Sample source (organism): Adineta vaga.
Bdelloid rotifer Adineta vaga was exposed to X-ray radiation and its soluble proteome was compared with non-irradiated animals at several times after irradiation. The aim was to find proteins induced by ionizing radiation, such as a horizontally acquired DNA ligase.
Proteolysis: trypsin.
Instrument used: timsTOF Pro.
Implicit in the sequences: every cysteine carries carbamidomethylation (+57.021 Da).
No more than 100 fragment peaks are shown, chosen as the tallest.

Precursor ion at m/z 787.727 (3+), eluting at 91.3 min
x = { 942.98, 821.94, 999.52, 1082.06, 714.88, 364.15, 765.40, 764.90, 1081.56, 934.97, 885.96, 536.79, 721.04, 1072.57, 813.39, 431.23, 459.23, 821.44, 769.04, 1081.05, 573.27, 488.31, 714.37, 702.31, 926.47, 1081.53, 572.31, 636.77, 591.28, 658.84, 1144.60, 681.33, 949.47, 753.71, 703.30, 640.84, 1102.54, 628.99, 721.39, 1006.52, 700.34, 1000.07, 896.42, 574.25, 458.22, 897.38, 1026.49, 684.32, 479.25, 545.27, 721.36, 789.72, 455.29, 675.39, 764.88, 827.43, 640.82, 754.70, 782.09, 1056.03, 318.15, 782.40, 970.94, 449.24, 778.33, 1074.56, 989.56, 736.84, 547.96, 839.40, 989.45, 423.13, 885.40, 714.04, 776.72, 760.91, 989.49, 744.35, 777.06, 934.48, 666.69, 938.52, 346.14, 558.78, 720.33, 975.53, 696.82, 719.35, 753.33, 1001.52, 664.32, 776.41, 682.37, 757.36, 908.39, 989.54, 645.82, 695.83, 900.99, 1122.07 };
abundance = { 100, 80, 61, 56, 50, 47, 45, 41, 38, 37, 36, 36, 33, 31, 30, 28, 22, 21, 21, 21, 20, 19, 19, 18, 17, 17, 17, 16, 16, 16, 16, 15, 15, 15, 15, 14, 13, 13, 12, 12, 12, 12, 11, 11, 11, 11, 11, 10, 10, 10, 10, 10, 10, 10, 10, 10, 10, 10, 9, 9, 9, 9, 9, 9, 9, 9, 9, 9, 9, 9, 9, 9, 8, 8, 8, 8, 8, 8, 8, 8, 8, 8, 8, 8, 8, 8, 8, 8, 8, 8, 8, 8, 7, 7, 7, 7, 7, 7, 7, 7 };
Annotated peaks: 488.31 -> y4, 975.53 -> y8, 1072.57 -> y9 +P, 536.79 -> y9++, 572.31 -> y10++ +A, 640.84 -> y11++ +H, 714.37 -> y12++ +F, 764.90 -> y13++ +T, 821.44 -> y14++ +I, 885.96 -> y15++ +E, 942.98 -> y16++ +N, 999.52 -> y17++ +L, 1081.05 -> y18++ +Y, 721.04 -> y18+++, 364.15 -> b3 +EAY, 591.28 -> b5 +LN, 720.33 -> b6 +E, 1081.53 -> b9 +ITF, 346.14 -> b3-H2O, 459.23 -> b4-H2O, 573.27 -> b5-H2O, 574.25 -> b5-NH3, 702.31 -> b6-H2O, 703.30 -> b6-NH3, 455.29 -> internal-IDLL, 458.22 -> internal-NEIT, 765.40 -> y13++ isotope, 1081.56 -> y18++ isotope, 1082.06 -> y18++ 2nd isotope
Match: EAYLNEITFHAPCDVIDLLK
Posterior probability: 99%
Modified residues: only the fixed ones
Cleavages seen: 12 of 19
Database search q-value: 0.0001
Observed mass: 2360.159 Da
Residues the ladder does not order: E1-A2, C13-I16, D17-K20